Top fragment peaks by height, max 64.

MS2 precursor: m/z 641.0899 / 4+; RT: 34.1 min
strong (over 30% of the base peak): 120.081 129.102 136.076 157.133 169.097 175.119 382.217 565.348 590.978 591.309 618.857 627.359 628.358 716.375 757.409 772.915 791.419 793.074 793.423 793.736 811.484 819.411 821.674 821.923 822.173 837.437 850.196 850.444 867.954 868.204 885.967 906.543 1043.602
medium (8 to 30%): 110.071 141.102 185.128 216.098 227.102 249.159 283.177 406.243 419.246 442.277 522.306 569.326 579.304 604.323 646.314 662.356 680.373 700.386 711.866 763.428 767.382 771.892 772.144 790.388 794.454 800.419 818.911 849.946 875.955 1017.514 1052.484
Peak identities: {"175.119": "y1 +R", "565.348": "y4 +YKV", "283.177": "y4^2", "680.373": "y5 +D", "906.543": "y7 +LI", "1043.602": "y8 +H", "522.306": "y8^2", "716.375": "y11^2 +EQM", "772.915": "y12^2 +L", "837.437": "y13^2 +E", "885.967": "y14^2 +P", "590.978": "y14^3", "793.074": "y18^3", "185.128": "b2 +AL", "442.277": "b4 +TR", "628.358": "b5 +W", "791.419": "b6 +Y", "1017.514": "b8 +PE", "662.356": "y5-H2O", "157.133": "a2", "763.428": "a6", "227.102": "internal PE", "110.071": "imm. H", "136.076": "imm. Y", "591.309": "y14^3 13C"}
Proposed sequence: ALTRWYPELEQMHLIDYKVR [almost certain, 99%]
Modified residues: none
Elemental formula: C118H181N31O31S
Calculated mass: 2560.3260 Da
Error: +1.7 ppm
Explained intensity: 42%
Cleavages seen: 12 of 19
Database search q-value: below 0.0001
From protein: Citramalate synthase (Amuc_2039, B2UP78)
Protein's organism: Akkermansia muciniphila
Order not shown by the fragments: A1-L2, T3-R4, E10-M12, Y17-V19
Further peaks fit a co-eluting peptide: KRNLDLALSQIQKDFGENAIMR [z=4] - y3 419.246, y5 604.323, b5 627.359, y7 790.388, b7 811.484, y9 1052.484

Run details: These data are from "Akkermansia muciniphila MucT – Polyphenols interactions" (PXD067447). Sample origin: Akkermansia muciniphila ATCC BAA-835. The sample: strain: MucT (ATCC BAA-835); material: cells; medium: basal medium; treatment: vehicle control; time: 21 h. Cleavage enzyme: trypsin. For these measurements the instrument was Orbitrap Exploris 480 and fragmentation was done by HCD.